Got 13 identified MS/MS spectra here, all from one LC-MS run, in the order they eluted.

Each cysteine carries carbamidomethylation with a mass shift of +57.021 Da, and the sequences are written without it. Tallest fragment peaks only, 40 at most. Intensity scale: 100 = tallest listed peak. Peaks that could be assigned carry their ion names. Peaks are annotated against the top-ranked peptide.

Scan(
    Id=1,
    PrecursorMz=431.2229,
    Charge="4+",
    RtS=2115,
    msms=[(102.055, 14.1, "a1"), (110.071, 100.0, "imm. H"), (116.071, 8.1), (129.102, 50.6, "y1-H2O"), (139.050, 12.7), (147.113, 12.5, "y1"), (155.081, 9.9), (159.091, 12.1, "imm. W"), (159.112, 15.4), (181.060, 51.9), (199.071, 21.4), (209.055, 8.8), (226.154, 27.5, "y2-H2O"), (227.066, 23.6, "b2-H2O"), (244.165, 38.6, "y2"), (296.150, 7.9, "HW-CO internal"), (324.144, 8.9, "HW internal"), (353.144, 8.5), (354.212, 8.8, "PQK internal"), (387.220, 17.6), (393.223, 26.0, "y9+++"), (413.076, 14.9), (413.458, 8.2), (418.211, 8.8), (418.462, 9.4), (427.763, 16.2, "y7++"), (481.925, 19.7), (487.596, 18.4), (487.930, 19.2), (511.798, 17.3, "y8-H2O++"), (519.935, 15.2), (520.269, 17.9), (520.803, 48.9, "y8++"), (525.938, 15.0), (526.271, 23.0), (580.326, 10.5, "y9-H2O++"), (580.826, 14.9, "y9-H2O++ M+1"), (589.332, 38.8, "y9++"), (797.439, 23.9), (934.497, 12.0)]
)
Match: EDNSVHWTRPQKPK (0.90)
Calculated mass: 1720.8645 Da
Protein: Alpha-2-macroglobulin (A2M, F6RI47)
Neutral mass: 1720.862 Da
Stretches of unproven order: E1-V5, T8-K12

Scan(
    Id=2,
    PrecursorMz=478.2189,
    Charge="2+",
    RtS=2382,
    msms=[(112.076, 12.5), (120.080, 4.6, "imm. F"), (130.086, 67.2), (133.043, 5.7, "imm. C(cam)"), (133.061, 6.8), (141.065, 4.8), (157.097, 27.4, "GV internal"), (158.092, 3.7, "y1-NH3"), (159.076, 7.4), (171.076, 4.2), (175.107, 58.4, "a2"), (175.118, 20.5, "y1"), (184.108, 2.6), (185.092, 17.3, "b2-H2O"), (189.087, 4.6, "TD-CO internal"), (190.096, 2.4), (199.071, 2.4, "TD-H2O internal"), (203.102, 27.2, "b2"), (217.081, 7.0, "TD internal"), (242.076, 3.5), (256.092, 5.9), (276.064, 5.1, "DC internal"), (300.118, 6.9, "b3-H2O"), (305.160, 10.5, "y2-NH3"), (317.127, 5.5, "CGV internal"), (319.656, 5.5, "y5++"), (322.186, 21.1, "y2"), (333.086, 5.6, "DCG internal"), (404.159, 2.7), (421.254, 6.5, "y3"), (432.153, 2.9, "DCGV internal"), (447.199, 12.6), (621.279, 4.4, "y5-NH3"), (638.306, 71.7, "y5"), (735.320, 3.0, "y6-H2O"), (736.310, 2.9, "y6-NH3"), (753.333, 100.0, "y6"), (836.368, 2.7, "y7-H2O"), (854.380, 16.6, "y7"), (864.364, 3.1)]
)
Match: TTDCGVFR (0.99)
Calculated mass: 954.4229 Da
Neutral mass: 954.423 Da
Stretches of unproven order: C4-G5

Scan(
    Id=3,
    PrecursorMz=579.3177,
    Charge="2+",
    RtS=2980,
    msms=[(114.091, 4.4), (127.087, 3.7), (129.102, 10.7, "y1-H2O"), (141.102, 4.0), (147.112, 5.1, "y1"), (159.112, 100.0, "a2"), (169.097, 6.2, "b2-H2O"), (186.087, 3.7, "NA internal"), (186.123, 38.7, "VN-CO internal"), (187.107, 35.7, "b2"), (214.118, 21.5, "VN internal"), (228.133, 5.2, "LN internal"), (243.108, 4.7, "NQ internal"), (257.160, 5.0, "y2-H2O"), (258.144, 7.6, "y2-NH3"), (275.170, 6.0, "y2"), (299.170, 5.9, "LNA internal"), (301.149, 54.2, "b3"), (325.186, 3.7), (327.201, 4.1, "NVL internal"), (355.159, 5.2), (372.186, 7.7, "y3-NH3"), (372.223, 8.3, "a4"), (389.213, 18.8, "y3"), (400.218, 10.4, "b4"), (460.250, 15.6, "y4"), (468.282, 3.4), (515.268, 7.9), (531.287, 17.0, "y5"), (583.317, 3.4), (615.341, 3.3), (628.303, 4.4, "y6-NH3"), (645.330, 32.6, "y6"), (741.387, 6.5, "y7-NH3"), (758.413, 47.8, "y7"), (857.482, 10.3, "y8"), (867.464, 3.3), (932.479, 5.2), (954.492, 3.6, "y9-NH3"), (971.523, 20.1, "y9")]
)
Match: SVNVLNAANQK (0.99)
Calculated mass: 1156.6200 Da
Protein: Golgi membrane protein 1 (GOLM1, A0A9L0R3F3)
Neutral mass: 1156.621 Da
Stretches of unproven order: S1-V2

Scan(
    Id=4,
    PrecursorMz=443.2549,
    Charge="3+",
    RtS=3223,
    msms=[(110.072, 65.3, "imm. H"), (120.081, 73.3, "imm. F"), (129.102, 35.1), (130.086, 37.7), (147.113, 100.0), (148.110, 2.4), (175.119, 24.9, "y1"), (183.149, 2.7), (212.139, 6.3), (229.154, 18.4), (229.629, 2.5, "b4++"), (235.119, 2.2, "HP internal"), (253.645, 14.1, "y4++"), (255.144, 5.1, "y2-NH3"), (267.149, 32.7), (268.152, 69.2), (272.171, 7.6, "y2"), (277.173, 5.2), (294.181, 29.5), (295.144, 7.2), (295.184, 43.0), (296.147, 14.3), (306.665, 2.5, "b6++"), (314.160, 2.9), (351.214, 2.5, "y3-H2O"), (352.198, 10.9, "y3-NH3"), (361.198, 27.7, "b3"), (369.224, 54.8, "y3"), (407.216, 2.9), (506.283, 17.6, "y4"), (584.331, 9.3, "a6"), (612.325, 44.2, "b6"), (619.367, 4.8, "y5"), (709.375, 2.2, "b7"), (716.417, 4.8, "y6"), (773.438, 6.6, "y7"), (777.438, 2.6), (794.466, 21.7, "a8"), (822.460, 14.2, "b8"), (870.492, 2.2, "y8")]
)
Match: RFGPPGPLHPPR (0.90)
Calculated mass: 1326.7309 Da
Protein: Inter-alpha-trypsin inhibitor heavy chain 4 (ITIH4, A0A3Q2H3F6)
Neutral mass: 1326.743 Da
Stretches of unproven order: R1-G3

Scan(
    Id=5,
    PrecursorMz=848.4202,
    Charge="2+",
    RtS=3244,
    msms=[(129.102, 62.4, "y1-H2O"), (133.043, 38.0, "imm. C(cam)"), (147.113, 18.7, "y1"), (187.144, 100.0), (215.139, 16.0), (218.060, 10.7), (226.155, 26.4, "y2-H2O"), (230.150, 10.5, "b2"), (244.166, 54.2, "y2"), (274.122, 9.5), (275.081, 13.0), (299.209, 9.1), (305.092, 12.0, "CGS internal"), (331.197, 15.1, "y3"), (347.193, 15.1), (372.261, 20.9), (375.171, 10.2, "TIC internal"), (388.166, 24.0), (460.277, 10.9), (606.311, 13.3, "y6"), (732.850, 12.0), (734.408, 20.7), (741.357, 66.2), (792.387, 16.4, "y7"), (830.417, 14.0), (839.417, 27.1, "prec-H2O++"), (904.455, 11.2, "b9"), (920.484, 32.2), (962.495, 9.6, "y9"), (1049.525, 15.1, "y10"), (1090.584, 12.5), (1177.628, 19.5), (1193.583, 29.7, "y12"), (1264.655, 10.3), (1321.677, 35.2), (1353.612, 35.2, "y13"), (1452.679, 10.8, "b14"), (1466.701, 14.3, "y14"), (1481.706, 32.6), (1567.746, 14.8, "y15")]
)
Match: KTICGSSGIWSSTSPK (0.99)
Calculated mass: 1694.8298 Da
Protein: Selectin L (SELL, F7E0Z9)
Neutral mass: 1694.826 Da
Stretches of unproven order: G5-S6, G8-I9, S11-T13

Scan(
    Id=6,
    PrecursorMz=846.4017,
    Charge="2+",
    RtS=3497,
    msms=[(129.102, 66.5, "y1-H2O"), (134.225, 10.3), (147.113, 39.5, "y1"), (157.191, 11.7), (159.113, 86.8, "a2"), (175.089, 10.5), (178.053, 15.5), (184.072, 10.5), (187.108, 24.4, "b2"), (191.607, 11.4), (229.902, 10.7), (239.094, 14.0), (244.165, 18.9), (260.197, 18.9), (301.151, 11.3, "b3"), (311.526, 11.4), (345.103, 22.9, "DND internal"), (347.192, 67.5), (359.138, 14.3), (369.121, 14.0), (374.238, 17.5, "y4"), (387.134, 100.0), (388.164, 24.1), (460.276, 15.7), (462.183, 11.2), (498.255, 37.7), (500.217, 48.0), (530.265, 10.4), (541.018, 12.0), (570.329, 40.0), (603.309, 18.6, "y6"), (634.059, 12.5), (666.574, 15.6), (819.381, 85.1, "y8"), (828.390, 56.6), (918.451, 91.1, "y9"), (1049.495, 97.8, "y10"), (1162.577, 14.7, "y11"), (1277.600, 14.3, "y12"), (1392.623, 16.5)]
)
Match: SVNNDIMVTDNDGAVK (0.99)
Calculated mass: 1690.7832 Da
Protein: Serine/threonine-protein kinase receptor (TGFBR2, A0A3Q2HKT1)
Neutral mass: 1690.789 Da
Stretches of unproven order: S1-V2, T9-D10, N11-D12, G13-V15

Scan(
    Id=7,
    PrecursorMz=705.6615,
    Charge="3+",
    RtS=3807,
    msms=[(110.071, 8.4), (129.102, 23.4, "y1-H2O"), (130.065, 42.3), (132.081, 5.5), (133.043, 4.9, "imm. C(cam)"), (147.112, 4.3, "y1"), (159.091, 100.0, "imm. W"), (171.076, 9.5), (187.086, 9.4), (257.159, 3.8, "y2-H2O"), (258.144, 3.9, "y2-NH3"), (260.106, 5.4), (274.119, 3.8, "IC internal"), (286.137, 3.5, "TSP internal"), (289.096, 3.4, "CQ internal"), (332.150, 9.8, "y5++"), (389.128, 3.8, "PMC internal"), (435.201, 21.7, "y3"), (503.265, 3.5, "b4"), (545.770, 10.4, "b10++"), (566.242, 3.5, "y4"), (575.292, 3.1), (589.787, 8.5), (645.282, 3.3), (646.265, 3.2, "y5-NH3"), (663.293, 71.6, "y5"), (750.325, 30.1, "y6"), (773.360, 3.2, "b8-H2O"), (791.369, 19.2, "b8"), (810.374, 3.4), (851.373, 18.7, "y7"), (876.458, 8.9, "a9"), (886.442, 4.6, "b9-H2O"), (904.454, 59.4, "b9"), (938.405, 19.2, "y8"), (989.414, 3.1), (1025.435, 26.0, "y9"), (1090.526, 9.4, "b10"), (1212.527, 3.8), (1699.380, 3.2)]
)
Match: KTICGSSGIWSSTSPMCQK (0.99)
Calculated mass: 2113.9595 Da
Protein: Selectin L (SELL, F7E0Z9)
Neutral mass: 2113.963 Da
Stretches of unproven order: K1-C4, G5-G8, C17-Q18

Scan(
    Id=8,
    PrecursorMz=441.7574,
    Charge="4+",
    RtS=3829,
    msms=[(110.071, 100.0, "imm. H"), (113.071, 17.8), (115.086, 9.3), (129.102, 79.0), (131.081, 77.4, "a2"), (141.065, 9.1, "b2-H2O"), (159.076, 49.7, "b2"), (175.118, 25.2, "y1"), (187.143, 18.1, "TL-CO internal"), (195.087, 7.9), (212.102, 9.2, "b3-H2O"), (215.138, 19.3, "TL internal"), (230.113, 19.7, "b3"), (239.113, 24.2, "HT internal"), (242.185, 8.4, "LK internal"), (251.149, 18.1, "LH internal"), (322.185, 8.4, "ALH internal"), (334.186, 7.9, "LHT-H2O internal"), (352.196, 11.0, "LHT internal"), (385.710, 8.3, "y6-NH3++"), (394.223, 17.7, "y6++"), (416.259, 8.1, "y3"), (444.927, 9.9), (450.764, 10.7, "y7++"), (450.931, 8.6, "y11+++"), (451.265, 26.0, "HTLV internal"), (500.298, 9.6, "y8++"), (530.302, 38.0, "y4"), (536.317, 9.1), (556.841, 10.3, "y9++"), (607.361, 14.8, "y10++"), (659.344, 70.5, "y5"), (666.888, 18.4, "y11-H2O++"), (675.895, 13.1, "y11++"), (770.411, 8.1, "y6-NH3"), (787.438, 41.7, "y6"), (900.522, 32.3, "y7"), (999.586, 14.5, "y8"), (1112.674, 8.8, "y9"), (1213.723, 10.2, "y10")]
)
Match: ASAALHTLVLKENQLR (0.99)
Calculated mass: 1763.0054 Da
Protein: Leucine rich alpha-2-glycoprotein 1 (LRG1, A0A9L0T558)
Neutral mass: 1763.000 Da
Stretches of unproven order: A1-S2, A4-L5, Q14-L15

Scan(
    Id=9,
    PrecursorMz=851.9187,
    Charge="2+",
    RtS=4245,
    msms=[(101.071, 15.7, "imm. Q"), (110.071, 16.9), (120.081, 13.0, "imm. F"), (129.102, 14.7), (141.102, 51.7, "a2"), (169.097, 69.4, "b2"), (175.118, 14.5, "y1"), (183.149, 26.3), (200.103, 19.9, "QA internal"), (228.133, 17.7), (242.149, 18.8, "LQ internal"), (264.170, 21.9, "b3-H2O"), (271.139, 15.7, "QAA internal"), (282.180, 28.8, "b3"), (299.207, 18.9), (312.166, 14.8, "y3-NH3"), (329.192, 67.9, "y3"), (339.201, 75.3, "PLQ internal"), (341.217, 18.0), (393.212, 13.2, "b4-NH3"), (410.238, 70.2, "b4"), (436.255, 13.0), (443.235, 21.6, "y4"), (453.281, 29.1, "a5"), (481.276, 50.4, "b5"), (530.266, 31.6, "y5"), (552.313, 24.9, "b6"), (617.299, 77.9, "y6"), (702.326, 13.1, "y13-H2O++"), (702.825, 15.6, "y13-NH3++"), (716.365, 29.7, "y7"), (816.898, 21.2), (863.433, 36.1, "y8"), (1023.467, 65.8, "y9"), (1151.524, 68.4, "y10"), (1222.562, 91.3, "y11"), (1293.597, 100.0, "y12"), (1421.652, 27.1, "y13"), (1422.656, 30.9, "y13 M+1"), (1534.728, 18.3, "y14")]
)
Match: APLQAAQCFVSSNPGR (0.99)
Calculated mass: 1701.8257 Da
Neutral mass: 1701.823 Da
Stretches of unproven order: A1-P2, P14-G15

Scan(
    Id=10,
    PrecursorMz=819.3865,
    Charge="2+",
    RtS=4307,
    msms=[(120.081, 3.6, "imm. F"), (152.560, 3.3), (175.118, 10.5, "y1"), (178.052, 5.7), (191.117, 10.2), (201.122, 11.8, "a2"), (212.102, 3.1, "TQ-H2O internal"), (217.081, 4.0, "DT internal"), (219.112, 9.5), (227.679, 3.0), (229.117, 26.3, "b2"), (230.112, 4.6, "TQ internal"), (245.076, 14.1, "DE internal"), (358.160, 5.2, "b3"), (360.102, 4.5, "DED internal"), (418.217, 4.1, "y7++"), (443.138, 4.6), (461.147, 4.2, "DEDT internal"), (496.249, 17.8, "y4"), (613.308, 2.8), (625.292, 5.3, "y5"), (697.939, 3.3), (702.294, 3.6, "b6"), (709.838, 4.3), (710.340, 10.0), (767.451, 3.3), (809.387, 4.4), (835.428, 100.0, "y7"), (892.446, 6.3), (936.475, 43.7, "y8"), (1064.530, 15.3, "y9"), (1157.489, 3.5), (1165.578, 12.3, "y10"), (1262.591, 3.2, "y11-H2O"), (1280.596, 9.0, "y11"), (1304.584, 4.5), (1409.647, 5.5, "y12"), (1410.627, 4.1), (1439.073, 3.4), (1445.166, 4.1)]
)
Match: IDEDTQTPLESFSR (0.99)
Calculated mass: 1636.7580 Da
Protein: Calcium-activated chloride channel regulator 1 (LOC100063474, A0A9L0TGW6)
Neutral mass: 1636.758 Da
Stretches of unproven order: I1-D2, P8-L9, S11-S13

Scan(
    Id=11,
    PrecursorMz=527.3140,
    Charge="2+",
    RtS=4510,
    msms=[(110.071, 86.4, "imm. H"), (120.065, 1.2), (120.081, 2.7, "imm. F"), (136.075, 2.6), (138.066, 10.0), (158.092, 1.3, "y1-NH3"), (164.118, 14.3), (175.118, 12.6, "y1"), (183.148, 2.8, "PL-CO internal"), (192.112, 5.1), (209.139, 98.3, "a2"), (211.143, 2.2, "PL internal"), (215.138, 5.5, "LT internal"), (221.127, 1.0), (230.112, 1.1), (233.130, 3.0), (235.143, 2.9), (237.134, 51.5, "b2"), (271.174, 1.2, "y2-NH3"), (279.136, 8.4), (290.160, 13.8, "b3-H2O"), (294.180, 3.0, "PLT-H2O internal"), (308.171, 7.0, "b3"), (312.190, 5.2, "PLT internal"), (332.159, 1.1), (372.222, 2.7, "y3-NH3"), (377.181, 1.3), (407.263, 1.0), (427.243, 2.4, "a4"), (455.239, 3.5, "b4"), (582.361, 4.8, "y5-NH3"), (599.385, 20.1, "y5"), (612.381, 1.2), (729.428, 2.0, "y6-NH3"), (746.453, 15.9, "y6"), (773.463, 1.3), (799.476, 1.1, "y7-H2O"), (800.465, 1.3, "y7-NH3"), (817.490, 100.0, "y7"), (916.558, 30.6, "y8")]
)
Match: HVAFPLTIR (0.99)
Calculated mass: 1052.6131 Da
Protein: Protein C receptor (PROCR, A0A9L0TGN1)
Neutral mass: 1052.613 Da
Stretches of unproven order: P5-I8

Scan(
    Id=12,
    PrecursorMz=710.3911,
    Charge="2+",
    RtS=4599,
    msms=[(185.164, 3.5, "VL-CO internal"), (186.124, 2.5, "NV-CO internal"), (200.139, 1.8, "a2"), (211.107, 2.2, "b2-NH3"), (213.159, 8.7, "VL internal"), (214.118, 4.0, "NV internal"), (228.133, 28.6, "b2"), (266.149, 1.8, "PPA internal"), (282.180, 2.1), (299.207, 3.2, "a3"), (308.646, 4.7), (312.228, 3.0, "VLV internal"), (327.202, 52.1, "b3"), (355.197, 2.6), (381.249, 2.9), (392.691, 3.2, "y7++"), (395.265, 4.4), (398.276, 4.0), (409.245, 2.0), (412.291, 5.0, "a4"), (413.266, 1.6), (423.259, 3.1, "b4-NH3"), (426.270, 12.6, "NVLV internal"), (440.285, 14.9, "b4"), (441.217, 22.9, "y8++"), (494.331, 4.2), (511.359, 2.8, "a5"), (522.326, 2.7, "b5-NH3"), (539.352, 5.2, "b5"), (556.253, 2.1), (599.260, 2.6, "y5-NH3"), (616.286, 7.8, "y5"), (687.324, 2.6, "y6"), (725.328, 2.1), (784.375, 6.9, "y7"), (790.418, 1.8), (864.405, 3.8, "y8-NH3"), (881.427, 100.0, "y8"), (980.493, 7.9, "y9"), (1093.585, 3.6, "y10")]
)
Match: LNVLVPPAPPSCR (0.99)
Calculated mass: 1418.7704 Da
Protein: Endothelial cell adhesion molecule (ESAM, F6Z8T7)
Neutral mass: 1418.768 Da
Stretches of unproven order: L1-N2, P9-R13

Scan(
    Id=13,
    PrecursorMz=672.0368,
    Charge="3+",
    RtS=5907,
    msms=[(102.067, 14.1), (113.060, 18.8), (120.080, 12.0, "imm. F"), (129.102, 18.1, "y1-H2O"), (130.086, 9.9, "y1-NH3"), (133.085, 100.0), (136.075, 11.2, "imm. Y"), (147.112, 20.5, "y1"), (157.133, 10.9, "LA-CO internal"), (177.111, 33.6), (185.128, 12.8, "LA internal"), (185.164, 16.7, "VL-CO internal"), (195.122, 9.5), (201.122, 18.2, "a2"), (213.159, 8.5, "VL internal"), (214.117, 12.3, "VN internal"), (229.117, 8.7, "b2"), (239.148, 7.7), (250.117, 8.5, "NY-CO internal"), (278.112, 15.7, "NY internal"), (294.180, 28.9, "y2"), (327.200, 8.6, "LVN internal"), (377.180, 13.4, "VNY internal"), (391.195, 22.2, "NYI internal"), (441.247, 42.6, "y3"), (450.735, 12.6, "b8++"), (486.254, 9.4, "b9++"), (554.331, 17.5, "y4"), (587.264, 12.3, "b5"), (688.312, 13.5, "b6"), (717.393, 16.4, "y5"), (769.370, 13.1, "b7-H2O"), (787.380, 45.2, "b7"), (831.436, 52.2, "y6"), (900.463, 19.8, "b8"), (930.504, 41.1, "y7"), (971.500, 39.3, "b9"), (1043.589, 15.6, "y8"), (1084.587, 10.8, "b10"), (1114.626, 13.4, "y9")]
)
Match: DLDKDTVLALVNYIFFK (0.99)
Calculated mass: 2013.0823 Da
Neutral mass: 2013.089 Da
Stretches of unproven order: D1-L2, D3-D5

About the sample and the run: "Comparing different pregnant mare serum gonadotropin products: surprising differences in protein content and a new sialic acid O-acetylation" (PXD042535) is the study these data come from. Sample organism: Equus caballus. The study compares the protein composition and the site-specific N-glycosylation of four commercial pregnant mare serum gonadotropin (equine chorionic gonadotropin) products by proteomics. Each product is one run, analysed for protein identification and glycopeptides. Recorded for this sample: material: pregnant mare serum gonadotropin product; product: company D. Proteins were proteolysed with trypsin. The instrument in this experiment was Q Exactive.